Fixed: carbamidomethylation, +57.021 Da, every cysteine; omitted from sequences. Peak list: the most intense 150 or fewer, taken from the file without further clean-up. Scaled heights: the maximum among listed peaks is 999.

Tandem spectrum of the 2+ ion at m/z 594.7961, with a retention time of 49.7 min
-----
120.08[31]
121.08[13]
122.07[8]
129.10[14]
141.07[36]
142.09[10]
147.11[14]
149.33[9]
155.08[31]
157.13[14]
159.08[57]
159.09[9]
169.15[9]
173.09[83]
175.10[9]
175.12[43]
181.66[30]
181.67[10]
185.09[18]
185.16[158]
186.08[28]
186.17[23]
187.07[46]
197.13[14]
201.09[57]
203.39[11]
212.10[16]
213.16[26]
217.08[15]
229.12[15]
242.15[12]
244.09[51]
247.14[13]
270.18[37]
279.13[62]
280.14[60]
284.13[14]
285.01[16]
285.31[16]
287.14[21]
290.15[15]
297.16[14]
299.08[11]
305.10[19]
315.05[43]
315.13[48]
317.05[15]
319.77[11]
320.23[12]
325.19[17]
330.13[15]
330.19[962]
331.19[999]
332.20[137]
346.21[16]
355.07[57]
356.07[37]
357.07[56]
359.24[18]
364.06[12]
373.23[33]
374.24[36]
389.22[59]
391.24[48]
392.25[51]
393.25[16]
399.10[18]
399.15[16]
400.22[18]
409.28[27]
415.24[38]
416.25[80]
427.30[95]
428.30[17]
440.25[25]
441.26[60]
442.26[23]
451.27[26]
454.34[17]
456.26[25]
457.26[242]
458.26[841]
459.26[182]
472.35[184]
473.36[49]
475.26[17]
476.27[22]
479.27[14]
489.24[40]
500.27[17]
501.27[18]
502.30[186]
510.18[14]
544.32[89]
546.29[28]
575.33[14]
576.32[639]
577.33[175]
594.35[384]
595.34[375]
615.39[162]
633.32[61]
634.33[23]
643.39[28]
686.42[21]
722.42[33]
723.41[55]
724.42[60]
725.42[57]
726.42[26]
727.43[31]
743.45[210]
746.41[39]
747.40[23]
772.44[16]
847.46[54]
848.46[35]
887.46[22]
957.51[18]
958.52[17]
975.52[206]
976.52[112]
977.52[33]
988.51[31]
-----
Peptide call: EATDEVGQALR 0.90
Mods: none | Formula: C48H81N15O20 | Precursor mass error: -0.5 ppm | Matched intensity: 4% | Cleavages seen: 7 of 10 | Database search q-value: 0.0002 | From protein: DNA-directed RNA polymerase subunit beta' (rpoC, P9WGY7) | Protein positions: 780-790 | Precursor neutral mass: 1187.578 Da | Order not shown by the fragments: E1-A2, G7-Q8, A9-L10
Peak labels: 175.12 = y1 +R, 359.24 = y3 +AL, 544.32 = y5 +GQ, 643.39 = y6 +V, 772.44 = y7 +E, 887.46 = y8 +D, 988.51 = y9 +T, 201.09 = b2 +EA, 284.13 = b3-H2O, 399.15 = b4-H2O, 173.09 = a2

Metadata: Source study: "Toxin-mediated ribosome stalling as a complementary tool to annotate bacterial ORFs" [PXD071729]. The sample under study is from Mycobacterium tuberculosis H37Rv. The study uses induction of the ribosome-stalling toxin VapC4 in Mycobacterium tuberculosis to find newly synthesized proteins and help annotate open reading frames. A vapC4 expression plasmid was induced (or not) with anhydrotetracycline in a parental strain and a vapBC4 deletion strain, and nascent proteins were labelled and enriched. The protease used was trypsin. Run on Orbitrap Eclipse.